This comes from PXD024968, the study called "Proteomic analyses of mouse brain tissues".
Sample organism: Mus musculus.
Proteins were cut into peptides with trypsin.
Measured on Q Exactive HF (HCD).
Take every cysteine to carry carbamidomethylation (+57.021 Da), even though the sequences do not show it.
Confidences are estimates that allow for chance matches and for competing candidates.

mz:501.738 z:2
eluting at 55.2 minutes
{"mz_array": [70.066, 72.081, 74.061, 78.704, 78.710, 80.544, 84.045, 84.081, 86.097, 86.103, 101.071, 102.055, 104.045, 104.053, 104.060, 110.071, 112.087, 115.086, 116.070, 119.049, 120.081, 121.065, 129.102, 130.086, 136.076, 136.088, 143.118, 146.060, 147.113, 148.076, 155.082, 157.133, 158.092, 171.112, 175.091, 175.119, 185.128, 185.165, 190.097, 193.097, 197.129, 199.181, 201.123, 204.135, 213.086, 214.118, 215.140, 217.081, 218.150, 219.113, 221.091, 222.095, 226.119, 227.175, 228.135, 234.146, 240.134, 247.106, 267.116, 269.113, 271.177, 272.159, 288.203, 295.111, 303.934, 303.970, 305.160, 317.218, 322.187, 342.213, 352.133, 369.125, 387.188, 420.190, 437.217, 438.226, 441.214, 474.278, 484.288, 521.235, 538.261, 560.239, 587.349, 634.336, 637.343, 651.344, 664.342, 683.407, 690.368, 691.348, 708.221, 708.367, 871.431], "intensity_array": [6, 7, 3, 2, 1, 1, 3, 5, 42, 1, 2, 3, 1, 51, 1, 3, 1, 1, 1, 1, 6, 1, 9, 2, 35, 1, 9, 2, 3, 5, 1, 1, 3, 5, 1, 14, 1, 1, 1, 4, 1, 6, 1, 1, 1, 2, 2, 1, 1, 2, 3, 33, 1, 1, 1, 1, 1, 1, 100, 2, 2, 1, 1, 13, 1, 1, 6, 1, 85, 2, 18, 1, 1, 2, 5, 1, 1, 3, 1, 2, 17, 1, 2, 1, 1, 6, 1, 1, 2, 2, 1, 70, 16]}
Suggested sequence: MYGITDFR, 0.99
PTMs: none
Chemical formula: C45H67N11O13S
Calculated mass: 1001.4641 Da
Intensity explained: 77%
Bond coverage: 7 of 7
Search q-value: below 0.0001
Protein: Titin (Ttn, A2ASS6)
Position in protein: 9485-9492
Species: Mus musculus
Neutral mass: 1001.461 Da
Order taken from the database: none
Interpreted peaks:
74.061  immonium T
86.097  immonium L/I
104.053  immonium M
112.087  immonium R-NH3
120.081  immonium F
136.076  immonium Y
143.118  internal GI-CO
158.092  y1-NH3
171.112  internal GI
175.119  y1
193.097  internal YG-CO
197.129  internal IT-H2O
215.140  internal IT
217.081  internal TD
221.091  internal YG
267.116  a2
272.159  internal GIT
295.111  b2
305.160  y2-NH3
322.187  y2
352.133  b3
387.188  internal GITD
420.190  y3-NH3
437.217  y3
521.235  y4-NH3
538.261  y4
651.344  y5
708.367  y6
871.431  y7